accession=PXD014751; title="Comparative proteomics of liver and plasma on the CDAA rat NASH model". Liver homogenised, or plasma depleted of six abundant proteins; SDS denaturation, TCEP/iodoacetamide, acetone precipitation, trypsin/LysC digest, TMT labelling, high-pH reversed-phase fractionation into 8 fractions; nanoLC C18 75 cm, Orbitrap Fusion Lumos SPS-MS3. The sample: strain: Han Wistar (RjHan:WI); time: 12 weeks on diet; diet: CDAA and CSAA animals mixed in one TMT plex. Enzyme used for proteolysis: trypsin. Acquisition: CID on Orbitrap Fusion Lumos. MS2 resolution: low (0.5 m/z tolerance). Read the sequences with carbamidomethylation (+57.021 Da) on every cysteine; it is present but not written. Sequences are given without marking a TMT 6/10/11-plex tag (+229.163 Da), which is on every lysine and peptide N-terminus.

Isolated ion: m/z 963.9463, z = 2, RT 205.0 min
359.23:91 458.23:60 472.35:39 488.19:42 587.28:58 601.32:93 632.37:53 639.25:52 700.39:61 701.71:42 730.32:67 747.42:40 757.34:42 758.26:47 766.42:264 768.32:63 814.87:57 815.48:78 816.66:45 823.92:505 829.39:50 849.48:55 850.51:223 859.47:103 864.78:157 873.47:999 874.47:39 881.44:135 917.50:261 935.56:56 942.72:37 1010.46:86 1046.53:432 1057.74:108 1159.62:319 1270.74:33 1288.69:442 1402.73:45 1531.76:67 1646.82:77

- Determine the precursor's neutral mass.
  1925.878 Da, calculated as (m/z − 1.00728) × 2.

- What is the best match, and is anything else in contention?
  ELCDGLELENEDVY (confident, 99%)

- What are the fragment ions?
  359.23 [b1]; 472.35 [b2]; 632.37 [b3]; 639.25 [y5]; 730.32 [b4-17]; 747.42 [b4]; 768.32 [y6]; 881.44 [y7]; 917.50 [b6]; 1010.46 [y8]; 1046.53 [b7]; 1159.62 [b8]; 1270.74 [b9-18]; 1288.69 [b9]; 1402.73 [b10]; 1531.76 [b11]; 1646.82 [b12]

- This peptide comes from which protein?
  Cytosolic 10-formyltetrahydrofolate dehydrogenase (Aldh1l1, P28037), residues 366 to 379.

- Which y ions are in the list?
  y5, y6, y7 and y8.